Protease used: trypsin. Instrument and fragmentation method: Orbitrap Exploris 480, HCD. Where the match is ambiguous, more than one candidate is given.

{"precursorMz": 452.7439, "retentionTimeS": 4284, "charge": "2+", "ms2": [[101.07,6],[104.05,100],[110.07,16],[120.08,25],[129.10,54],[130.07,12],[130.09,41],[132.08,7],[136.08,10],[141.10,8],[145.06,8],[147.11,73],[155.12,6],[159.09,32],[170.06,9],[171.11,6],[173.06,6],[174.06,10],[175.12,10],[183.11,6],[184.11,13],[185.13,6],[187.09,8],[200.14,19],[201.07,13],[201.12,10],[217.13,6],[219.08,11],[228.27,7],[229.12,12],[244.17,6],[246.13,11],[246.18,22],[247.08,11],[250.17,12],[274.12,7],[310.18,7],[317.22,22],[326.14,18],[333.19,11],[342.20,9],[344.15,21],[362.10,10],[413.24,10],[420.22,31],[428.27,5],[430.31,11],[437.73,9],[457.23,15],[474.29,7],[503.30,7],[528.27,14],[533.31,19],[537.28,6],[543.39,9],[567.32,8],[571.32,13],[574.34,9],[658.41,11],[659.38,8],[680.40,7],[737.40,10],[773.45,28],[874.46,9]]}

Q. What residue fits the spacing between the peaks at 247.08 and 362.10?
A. The observed gap, 115.02, agrees with the residue mass of aspartate (D), 115.03.

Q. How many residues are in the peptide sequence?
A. It contains 8 residues.

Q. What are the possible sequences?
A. MDDILAVK, almost certain, 99%

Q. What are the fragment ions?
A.
104.05 immonium M
129.10 y(1)-H2O
130.09 y(1)-NH3
147.11 y(1)
219.08 a(2)
246.18 y(2)
247.08 b(2)
317.22 y(3)
342.20 int DIL
344.15 int DDI
362.10 b(3)
413.24 int DILA
430.31 y(4)
457.23 int DDIL
543.39 y(5)
658.41 y(6)
773.45 y(7)

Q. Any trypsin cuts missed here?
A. Zero.